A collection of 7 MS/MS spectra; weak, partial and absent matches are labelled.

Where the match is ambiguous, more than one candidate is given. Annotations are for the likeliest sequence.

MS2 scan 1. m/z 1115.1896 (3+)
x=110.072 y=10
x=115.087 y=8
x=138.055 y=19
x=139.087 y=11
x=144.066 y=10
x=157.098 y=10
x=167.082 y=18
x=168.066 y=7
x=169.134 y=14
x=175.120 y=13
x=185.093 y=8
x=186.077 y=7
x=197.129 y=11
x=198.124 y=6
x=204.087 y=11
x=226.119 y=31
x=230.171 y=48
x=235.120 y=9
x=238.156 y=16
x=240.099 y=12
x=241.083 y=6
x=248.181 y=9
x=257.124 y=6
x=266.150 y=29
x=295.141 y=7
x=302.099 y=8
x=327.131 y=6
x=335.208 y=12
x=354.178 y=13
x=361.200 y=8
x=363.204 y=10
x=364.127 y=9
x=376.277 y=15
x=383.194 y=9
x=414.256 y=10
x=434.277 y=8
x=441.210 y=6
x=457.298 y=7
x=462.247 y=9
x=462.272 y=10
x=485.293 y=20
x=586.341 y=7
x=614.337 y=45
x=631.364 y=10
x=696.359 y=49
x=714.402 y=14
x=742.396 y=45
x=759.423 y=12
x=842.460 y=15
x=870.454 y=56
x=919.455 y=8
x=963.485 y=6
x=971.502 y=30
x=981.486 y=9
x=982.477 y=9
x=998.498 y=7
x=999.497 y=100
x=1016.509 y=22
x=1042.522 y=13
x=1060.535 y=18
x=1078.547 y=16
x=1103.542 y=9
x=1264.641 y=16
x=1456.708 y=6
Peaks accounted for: nothing assigned
Proposed peptides: no confident match
Measured neutral mass: 3342.547 Da

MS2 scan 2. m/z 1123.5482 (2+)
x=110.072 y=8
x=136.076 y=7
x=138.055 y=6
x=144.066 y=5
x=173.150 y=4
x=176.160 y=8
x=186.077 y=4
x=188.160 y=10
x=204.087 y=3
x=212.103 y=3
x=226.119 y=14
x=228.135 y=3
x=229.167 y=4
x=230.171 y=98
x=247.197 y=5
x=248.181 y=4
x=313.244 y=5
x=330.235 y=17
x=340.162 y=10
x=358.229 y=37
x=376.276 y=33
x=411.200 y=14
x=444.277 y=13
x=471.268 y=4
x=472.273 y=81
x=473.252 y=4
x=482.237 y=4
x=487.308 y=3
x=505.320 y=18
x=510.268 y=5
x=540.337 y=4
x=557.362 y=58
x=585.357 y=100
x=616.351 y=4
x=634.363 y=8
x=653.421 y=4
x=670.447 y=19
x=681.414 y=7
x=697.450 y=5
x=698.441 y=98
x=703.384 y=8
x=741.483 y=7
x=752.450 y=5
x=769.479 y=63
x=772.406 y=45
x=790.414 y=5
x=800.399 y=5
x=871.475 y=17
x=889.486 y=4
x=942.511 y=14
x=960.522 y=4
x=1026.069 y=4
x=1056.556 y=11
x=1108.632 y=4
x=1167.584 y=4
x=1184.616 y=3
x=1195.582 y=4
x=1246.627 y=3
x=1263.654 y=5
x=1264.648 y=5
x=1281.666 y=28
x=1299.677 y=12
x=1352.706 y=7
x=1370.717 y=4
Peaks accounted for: 226.119: internal-PQ | 228.135: internal-NL | 230.171: whole tag | 330.235: a1 | 340.162: internal-PQN | 358.229: b1 | 376.276: y1 | 411.200: internal-APQN | 444.277: a2 | 472.273: b2 | 487.308: y2-H2O | 505.320: y2 | 510.268: internal-PQNAV | 557.362: a3 | 585.357: b3 | 616.351: y3-H2O | 634.363: y3 | 670.447: a4 | 681.414: b4-NH3 | 698.441: b4 | 703.384: y4-H3PO4 | 741.483: a5 | 752.450: b5-NH3 | 769.479: b5 | 1108.632: b8
Proposed peptides:
1. (tmt)-QNLLAPQNAVS(ph)S(ph)EEK(tmt), probability 99%
Elemental formula: C84[13C]8H156N22[15N]2O36P2
Calculated mass: 2245.0798 Da
Protein match: Osteopontin (Spp1, P10923)
Measured neutral mass: 2245.082 Da

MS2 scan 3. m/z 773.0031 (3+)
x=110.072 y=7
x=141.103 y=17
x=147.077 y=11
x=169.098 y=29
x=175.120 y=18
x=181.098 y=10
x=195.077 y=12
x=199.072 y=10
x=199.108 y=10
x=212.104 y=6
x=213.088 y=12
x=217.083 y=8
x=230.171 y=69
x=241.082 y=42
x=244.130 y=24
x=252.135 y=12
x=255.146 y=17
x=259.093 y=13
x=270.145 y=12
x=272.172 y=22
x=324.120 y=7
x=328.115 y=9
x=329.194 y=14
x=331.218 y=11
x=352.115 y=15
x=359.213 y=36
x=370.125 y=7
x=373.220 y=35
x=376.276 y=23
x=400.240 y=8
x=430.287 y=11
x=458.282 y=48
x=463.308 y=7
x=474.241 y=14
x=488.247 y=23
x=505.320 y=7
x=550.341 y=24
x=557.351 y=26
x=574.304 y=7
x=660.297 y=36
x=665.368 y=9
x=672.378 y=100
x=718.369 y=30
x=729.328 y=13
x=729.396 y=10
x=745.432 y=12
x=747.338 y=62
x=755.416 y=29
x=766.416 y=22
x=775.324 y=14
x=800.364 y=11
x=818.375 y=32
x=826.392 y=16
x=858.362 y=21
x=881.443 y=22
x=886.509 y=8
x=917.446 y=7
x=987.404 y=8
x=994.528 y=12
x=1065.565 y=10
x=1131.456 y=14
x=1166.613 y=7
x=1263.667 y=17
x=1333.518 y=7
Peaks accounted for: nothing assigned
Proposed peptides: unassigned
Measured neutral mass: 2315.987 Da

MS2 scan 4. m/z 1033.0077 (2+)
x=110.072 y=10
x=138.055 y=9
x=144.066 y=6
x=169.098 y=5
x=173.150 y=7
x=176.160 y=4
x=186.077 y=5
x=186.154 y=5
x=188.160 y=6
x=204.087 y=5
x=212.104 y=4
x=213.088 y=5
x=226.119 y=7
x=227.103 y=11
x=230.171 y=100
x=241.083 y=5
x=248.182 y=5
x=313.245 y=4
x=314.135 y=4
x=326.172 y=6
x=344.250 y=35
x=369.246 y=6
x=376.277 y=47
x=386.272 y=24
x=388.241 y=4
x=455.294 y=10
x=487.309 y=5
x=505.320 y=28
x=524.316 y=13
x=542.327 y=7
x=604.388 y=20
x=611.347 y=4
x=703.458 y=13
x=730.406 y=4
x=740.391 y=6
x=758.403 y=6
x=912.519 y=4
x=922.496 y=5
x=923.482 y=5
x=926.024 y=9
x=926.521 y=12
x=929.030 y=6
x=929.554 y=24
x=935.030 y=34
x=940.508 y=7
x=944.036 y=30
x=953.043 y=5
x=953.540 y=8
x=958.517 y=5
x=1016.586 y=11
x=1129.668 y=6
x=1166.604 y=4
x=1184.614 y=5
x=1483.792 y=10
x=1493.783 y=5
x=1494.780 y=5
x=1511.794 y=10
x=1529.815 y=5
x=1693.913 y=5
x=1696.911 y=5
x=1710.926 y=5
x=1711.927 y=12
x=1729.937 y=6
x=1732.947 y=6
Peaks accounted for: 230.171: whole tag | 314.135: internal-SPE | 326.172: internal-PEV | 376.277: y1 | 386.272: b1 | 455.294: b2-H3PO4 | 487.309: y2-H2O | 505.320: y2 | 542.327: b3-H3PO4 | 604.388: y3 | 703.458: y4 | 912.519: y6-NH3 | 929.554: y6 | 1016.586: y7 | 1129.668: y8
Proposed peptides:
1. (tmt)-RS(ph)SS(ph)ELSPEVVEK(tmt), probability 40%
2. (tmt)-RSS(ph)S(ph)ELSPEVVEK(tmt), probability 20%
3. (tmt)-RS(ph)SSELS(ph)PEVVEK(tmt), probability 15%
4. (tmt)-RSS(ph)SELS(ph)PEVVEK(tmt), probability 10%
Too few site-determining ions to place the modification firmly.
Protein match: Serine/arginine repetitive matrix protein 2 (Srrm2, Q8BTI8)
Measured neutral mass: 2064.001 Da

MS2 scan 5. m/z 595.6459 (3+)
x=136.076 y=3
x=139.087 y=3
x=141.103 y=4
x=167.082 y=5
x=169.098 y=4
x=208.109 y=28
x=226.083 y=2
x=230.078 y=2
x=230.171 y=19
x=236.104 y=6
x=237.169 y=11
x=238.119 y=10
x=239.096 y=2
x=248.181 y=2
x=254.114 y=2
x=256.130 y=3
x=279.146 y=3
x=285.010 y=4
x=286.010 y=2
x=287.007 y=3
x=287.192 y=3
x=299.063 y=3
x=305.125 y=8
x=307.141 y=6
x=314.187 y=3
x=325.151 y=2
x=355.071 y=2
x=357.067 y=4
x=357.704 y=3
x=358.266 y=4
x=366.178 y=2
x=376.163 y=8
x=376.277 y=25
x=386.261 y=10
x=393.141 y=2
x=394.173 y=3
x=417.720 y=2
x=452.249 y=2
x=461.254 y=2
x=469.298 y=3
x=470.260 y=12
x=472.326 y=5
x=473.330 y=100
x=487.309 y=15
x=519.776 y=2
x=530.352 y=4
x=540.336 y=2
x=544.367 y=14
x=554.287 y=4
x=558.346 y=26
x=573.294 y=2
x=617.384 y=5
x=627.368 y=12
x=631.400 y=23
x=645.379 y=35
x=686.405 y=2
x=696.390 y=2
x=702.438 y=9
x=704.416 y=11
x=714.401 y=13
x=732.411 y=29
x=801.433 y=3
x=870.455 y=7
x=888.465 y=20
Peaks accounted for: 141.103: internal-PA-CO | 169.098: internal-PA | 230.171: whole tag | 237.169: y2^2+ | 238.119: internal-PAS-H2O | 256.130: internal-PAS | 287.192: b1 | 358.266: a2 | 376.277: y1 | 386.261: b2 | 469.298: b3-H2O | 473.330: y2 | 487.309: b3 | 530.352: a4 | 540.336: b4-H2O | 544.367: y3 | 558.346: b4 | 617.384: a5 | 627.368: b5-H2O | 631.400: y4 | 645.379: b5 | 702.438: y5 | 704.416: a6 | 714.401: b6-H2O | 732.411: b6 | 801.433: b7-H2O | 888.465: b8-H3PO4
Proposed peptides:
1. (tmt)-GVTASSSS(ph)PASAPK(tmt), probability 80%
2. (tmt)-GVTASSS(ph)SPASAPK(tmt), probability 10%
Too few site-determining ions to place the modification firmly.
Protein match: Neural cell adhesion molecule 1 (Ncam1, P13595)
Measured neutral mass: 1783.916 Da

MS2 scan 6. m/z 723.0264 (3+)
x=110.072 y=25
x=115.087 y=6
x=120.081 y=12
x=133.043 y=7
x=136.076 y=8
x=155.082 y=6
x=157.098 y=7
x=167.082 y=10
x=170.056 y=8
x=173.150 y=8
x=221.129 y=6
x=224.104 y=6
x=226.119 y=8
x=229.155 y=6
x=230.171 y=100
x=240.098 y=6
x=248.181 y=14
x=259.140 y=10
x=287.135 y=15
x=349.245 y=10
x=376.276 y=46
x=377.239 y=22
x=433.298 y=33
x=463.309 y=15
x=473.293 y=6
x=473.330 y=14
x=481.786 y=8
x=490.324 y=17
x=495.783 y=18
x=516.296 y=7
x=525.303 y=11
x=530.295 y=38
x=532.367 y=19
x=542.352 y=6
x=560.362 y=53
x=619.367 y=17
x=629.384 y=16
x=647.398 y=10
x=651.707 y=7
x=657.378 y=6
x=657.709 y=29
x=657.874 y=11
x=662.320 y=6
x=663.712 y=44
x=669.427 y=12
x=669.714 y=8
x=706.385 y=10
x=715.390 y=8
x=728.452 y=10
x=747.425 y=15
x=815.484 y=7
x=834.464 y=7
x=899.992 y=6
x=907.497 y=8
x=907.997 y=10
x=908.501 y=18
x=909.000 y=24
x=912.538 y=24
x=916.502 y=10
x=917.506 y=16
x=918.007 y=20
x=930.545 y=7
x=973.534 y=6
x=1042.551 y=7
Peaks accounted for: 120.081: imm(F) | 230.171: whole tag | 349.245: a1 | 376.276: y1 | 377.239: b1 | 463.309: y2 | 490.324: b2 | 495.783: b6^2+ | 530.295: b7-H3PO4^2+ | 542.352: y3-H2O | 560.362: y3 | 619.367: b3 | 629.384: y4-H3PO4 | 662.320: b9-H2O^2+ | 728.452: y5-H3PO4 | 747.425: b4 | 815.484: y6-H3PO4 | 834.464: b5 | 912.538: y7-H3PO4 | 973.534: b6-NH3
Proposed peptides:
1. (tmt)-FLEQSRS(ph)PSVS(ph)PSK(tmt), probability 75%
2. (tmt)-FLEQSRS(ph)PS(ph)VSPSK(tmt), probability 25%
Too few site-determining ions to place the modification firmly.
Protein match: Syndetin (Vps50, Q8CI71)
Measured neutral mass: 2166.057 Da

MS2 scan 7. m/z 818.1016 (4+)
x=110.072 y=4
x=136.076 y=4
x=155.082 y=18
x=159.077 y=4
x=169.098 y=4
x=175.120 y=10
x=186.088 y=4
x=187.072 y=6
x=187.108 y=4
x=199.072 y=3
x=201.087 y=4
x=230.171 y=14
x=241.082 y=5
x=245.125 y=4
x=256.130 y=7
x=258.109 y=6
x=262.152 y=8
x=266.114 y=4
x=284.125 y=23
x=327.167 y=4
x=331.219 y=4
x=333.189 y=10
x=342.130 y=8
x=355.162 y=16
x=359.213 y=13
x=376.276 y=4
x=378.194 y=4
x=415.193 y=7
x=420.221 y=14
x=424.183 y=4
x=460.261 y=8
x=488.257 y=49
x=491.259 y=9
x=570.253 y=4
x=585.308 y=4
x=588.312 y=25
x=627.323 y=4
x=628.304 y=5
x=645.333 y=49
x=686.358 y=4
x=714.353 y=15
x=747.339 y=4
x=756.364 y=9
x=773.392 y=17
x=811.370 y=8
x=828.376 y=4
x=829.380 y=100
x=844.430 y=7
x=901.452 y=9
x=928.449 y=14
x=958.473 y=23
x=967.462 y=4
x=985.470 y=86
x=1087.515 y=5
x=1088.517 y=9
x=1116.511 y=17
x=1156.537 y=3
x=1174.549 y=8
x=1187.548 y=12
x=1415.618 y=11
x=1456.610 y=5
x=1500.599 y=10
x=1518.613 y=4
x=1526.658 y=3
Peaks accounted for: 155.082: internal-PG | 159.077: internal-AS | 169.098: internal-AP | 175.120: y1 | 186.088: internal-QG | 187.072: internal-GE | 201.087: internal-EA | 230.171: whole tag | 245.125: y2-NH3 | 256.130: internal-PAS | 258.109: internal-GEA | 262.152: y2 | 266.114: internal-PGE-H2O | 284.125: internal-PGE | 327.167: internal-PASA | 331.219: a1 | 333.189: y3 | 342.130: internal-PED | 355.162: internal-APGE | 359.213: b1 | 378.194: y8-H2O^2+ | 420.221: y4 | 460.261: a2 | 488.257: b2 | 491.259: y5 | 570.253: internal-PGEASQ | 585.308: b3 | 588.312: y6 | 627.323: y7-H2O | 628.304: y7-NH3 | 645.333: y7 | 686.358: a4 | 714.353: b4 | 756.364: y8-NH3 | 773.392: y8 | 811.370: b5-H2O | 829.380: b5 | 844.430: y9 | 901.452: y10 | 928.449: b6 | 958.473: y11 | 967.462: b7-H2O | 985.470: b7 | 1087.515: y12 | 1088.517: a8 | 1116.511: b8 | 1156.537: y13-H2O | 1174.549: y13 | 1187.548: b9 | 1415.618: y16-H3PO4
Proposed peptides:
1. (tmt)-EEPEDVGMAPGEASQGS(ph)DSEGGAQGPASASR, probability 65%
2. (tmt)-EEPEDVGMAPGEAS(ph)QGSDSEGGAQGPASASR, probability 20%
3. (tmt)-EEPEDVGMAPGEASQGSDS(ph)EGGAQGPASASR, probability 10%
Too few site-determining ions to place the modification firmly.
Protein match: (E3-independent) E2 ubiquitin-conjugating enzyme UBE2O (Ube2o, Q6ZPJ3)
Measured neutral mass: 3268.377 Da

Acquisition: The sample comes from Mus musculus.